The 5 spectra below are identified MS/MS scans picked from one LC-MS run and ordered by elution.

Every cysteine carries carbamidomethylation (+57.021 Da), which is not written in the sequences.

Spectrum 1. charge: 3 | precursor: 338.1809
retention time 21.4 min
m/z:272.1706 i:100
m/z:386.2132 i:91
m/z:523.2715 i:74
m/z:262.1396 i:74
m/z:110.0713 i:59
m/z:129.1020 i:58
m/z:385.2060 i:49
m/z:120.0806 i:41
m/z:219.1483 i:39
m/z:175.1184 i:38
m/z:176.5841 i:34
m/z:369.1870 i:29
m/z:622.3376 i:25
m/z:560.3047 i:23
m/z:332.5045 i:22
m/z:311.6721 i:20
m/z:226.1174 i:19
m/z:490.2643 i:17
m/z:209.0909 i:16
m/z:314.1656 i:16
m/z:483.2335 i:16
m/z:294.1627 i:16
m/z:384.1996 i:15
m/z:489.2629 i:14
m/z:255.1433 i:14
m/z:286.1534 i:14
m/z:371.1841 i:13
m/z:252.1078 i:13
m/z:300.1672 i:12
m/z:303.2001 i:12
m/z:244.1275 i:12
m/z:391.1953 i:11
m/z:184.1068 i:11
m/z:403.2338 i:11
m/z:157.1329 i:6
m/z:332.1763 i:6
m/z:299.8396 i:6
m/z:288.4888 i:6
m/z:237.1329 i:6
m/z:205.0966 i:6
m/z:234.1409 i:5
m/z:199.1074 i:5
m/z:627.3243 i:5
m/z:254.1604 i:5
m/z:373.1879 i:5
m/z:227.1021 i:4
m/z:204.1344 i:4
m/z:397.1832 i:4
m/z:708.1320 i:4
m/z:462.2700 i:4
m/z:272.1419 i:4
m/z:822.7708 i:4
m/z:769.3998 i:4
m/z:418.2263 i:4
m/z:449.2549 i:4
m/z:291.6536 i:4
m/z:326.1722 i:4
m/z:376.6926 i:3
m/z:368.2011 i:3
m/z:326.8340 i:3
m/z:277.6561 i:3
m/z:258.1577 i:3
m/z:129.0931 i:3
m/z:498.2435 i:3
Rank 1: DKFVHNPR
Estimated probability: 0.99
Alternatives: none in contention
Modifications: none | Residues the ladder does not order: none
Fragment ions: 175.1184 (y1) | 272.1706 (y2) | 386.2132 (y3) | 523.2715 (y4) | 262.1396 (y4++) | 622.3376 (y5) | 311.6721 (y5++) | 769.3998 (y6) | 385.2060 (y6++) | 449.2549 (y7++) | 299.8396 (y7+++) | 244.1275 (b2) | 391.1953 (b3) | 490.2643 (b4) | 627.3243 (b5) | 314.1656 (b5++) | 371.1841 (b6++) | 254.1604 (y2-H2O) | 255.1433 (y2-NH3) | 368.2011 (y3-H2O) | 369.1870 (y3-NH3) | 376.6926 (y6-NH3++) | 226.1174 (b2-H2O) | 227.1021 (b2-NH3) | 373.1879 (b3-H2O) | 462.2700 (a4) | 332.1763 (precursor-H2O+++) | 332.5045 (precursor-NH3+++) | 237.1329 (internal-VH) | 252.1078 (internal-HN) | 384.1996 (internal-FVH) | 498.2435 (internal-FVHN) | 110.0713 (immonium H) | 120.0806 (immonium F)

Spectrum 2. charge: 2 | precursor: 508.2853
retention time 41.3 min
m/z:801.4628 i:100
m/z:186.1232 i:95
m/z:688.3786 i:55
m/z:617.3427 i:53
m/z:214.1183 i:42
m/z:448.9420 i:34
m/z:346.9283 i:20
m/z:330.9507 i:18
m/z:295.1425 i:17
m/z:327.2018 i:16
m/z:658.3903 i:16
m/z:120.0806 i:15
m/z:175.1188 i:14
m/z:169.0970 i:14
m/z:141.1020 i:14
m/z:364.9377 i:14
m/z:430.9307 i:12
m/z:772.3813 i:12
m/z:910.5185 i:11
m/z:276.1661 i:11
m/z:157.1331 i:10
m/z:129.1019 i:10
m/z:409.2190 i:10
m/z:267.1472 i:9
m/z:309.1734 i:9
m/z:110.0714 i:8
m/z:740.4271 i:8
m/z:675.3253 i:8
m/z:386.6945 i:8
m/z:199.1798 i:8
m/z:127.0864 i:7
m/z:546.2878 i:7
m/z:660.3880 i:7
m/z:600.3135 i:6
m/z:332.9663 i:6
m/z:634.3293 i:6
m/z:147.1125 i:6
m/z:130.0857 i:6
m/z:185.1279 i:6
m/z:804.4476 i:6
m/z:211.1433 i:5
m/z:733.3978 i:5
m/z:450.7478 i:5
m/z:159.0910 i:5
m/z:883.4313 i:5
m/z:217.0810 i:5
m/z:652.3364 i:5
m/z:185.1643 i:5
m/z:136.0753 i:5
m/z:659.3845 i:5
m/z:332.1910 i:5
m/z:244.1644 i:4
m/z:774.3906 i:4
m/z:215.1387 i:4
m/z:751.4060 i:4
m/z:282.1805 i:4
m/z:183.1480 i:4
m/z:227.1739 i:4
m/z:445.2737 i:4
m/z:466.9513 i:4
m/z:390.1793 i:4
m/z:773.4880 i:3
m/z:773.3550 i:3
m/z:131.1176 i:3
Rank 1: NVIAPLMTR isolated at M+1
Estimated probability: 0.90
Alternatives: none in contention
Modifications: none | Residues the ladder does not order: N1-V2, P5-M7
Fragment ions: 175.1188 (y1) | 276.1661 (y2) | 617.3427 (y5) | 309.1734 (y5++) | 688.3786 (y6) | 801.4628 (y7) | 214.1183 (b2) | 327.2018 (b3) | 390.1793 (y3-NH3) | 600.3135 (y5-NH3) | 186.1232 (a2) | 141.1020 (internal-AP-CO) | 157.1331 (internal-IA-CO) | 169.0970 (internal-AP) | 183.1480 (internal-PL-CO) | 185.1279 (internal-IA) | 211.1433 (internal-PL) | 282.1805 (internal-IAP)

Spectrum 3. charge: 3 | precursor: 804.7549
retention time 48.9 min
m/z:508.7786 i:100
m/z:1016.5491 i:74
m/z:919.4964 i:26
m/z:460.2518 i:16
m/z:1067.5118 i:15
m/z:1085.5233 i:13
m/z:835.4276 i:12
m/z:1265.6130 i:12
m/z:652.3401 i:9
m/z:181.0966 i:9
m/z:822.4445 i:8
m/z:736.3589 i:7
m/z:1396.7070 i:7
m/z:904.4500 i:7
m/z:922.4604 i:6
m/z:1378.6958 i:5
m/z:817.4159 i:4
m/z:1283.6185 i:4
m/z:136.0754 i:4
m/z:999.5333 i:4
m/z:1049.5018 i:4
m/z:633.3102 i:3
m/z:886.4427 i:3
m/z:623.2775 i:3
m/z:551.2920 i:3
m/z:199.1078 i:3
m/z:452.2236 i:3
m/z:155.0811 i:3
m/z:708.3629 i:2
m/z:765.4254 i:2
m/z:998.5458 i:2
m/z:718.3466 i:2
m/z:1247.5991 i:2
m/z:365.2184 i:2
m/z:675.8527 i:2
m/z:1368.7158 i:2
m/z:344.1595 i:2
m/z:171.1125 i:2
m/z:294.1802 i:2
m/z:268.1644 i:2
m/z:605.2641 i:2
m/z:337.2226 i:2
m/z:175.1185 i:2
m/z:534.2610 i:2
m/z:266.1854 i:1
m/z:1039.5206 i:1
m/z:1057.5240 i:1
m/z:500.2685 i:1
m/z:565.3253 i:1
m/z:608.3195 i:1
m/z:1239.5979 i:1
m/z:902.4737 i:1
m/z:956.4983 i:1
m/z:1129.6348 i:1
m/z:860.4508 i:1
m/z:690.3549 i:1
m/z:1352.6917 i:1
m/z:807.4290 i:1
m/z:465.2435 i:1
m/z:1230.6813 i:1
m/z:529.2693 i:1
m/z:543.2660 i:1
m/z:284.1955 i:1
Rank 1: EAGIDHLVSYPTIPPGITVYNR
Estimated probability: 0.99
Alternatives: none in contention
Modifications: none | Residues the ladder does not order: E1-H6, Y20-N21
Fragment ions: 175.1185 (y1) | 452.2236 (y3) | 551.2920 (y4) | 652.3401 (y5) | 765.4254 (y6) | 822.4445 (y7) | 919.4964 (y8) | 460.2518 (y8++) | 1016.5491 (y9) | 508.7786 (y9++) | 1129.6348 (y10) | 565.3253 (y10++) | 1230.6813 (y11) | 623.2775 (b6) | 736.3589 (b7) | 835.4276 (b8) | 922.4604 (b9) | 1085.5233 (b10) | 543.2660 (b10++) | 1283.6185 (b12) | 1396.7070 (b13) | 534.2610 (y4-NH3) | 902.4737 (y8-NH3) | 998.5458 (y9-H2O) | 500.2685 (y9-NH3++) | 605.2641 (b6-H2O) | 718.3466 (b7-H2O) | 817.4159 (b8-H2O) | 904.4500 (b9-H2O) | 1067.5118 (b10-H2O) | 1265.6130 (b12-H2O) | 633.3102 (b12-H2O++) | 1378.6958 (b13-H2O) | 708.3629 (a7) | 807.4290 (a8) | 1057.5240 (a10) | 1368.7158 (a13) | 155.0811 (internal-PG) | 171.1125 (internal-GI) | 181.0966 (internal-PT-H2O) | 199.1078 (internal-PT) | 268.1644 (internal-PGI) | 365.2184 (internal-IPPG) | 465.2435 (internal-DHLV) | 136.0754 (immonium Y)

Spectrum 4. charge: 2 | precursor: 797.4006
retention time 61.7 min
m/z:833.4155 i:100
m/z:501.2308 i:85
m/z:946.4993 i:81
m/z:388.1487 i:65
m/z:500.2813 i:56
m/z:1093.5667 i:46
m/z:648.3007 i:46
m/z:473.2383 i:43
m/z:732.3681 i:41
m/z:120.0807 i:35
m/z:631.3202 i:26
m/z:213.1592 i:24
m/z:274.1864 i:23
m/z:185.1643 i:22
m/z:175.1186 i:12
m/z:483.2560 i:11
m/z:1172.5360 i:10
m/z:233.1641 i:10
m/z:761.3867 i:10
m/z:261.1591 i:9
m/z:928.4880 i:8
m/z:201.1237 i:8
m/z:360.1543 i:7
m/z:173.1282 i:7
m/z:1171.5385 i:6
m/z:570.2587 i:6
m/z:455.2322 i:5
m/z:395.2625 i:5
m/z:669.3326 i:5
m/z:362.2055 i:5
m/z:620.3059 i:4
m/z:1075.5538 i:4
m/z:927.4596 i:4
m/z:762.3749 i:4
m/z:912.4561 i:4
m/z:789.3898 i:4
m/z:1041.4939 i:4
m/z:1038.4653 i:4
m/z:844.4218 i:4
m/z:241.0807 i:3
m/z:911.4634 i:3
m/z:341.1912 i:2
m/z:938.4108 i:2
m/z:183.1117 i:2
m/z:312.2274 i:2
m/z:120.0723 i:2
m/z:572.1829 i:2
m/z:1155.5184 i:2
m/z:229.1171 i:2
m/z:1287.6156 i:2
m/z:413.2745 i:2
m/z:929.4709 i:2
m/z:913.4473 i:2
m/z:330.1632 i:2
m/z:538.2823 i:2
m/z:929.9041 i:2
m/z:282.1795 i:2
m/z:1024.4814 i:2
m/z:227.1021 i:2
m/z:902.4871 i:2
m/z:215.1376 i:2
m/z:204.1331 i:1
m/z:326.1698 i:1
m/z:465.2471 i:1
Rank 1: [-17.0265]-QEFLFLTTMPEVR
Estimated probability: 0.99
Alternatives: none in contention
Modifications: cyclisation to pyroglutamate on the N-terminus | Residues the ladder does not order: Q1-E2, P10-E11
Fragment ions: 175.1186 (y1) | 274.1864 (y2) | 500.2813 (y4) | 631.3202 (y5) | 732.3681 (y6) | 833.4155 (y7) | 946.4993 (y8) | 1093.5667 (y9) | 241.0807 (b2) | 388.1487 (b3) | 501.2308 (b4) | 648.3007 (b5) | 761.3867 (b6) | 483.2560 (y4-NH3) | 928.4880 (y8-H2O) | 929.4709 (y8-NH3) | 1075.5538 (y9-H2O) | 538.2823 (y9-H2O++) | 844.4218 (b7-H2O) | 360.1543 (a3) | 473.2383 (a4) | 620.3059 (a5) | 201.1237 (internal-EV-CO) | 215.1376 (internal-LT) | 227.1021 (internal-PE) | 229.1171 (internal-EV) | 233.1641 (internal-FL-CO) | 261.1591 (internal-FL) | 326.1698 (internal-PEV) | 362.2055 (internal-FLT) | 120.0807 (immonium F)

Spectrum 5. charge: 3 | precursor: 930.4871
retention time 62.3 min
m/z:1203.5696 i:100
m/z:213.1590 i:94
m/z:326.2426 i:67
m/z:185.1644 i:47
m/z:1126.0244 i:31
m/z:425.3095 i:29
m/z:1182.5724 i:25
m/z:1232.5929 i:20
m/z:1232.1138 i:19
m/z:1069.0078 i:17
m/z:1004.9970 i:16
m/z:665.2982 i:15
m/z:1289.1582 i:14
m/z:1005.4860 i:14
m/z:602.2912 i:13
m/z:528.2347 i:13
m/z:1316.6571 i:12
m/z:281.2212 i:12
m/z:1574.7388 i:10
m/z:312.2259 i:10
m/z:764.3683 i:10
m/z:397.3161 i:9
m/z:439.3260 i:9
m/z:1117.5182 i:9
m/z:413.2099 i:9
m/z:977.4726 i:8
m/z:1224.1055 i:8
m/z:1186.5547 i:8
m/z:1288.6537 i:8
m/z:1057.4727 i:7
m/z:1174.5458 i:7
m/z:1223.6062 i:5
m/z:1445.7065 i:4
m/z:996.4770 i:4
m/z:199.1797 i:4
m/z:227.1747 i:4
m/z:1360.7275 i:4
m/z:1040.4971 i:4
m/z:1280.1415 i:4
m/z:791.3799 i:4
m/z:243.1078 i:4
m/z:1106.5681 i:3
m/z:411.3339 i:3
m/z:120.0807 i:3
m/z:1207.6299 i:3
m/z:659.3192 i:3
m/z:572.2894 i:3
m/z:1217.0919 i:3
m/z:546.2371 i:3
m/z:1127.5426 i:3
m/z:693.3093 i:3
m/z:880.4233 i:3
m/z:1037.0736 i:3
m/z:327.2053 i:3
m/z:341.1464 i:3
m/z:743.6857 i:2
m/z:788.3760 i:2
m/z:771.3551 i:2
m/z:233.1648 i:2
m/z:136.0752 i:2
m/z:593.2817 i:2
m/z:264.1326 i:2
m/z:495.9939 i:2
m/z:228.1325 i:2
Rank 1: VLIVLNGAFSSIEEIPENVVHDHEK isolated at M+1
Estimated probability: 0.90
Alternatives: none in contention
Modifications: none | Residues the ladder does not order: V1-L2, F9-I12, P16-E17, N18-V19, H23-K25
Fragment ions: 413.2099 (y3) | 528.2347 (y4) | 665.2982 (y5) | 764.3683 (y6) | 977.4726 (y8) | 1203.5696 (y10) | 602.2912 (y10++) | 1316.6571 (y11) | 1445.7065 (y12) | 1574.7388 (y13) | 1004.9970 (y17++) | 1040.4971 (y18++) | 1069.0078 (y19++) | 1126.0244 (y20++) | 1182.5724 (y21++) | 1232.1138 (y22++) | 1288.6537 (y23++) | 213.1590 (b2) | 326.2426 (b3) | 425.3095 (b4) | 1186.5547 (y10-NH3) | 593.2817 (y10-H2O++) | 996.4770 (y17-NH3++) | 1117.5182 (y20-NH3++) | 1223.6062 (y22-NH3++) | 1280.1415 (y23-NH3++) | 185.1644 (a2) | 397.3161 (a4) | 199.1797 (internal-LI-CO) | 227.1747 (internal-LI) | 228.1325 (internal-LN) | 243.1078 (internal-NGA) | 341.1464 (internal-PEN) | 439.3260 (internal-LIVL) | 120.0807 (immonium F) | 1224.1055 (y22-NH3++ isotope) | 1289.1582 (y23++ isotope)

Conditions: The biological source of the sample is Homo sapiens. Protease: trypsin. Fragmented using HCD.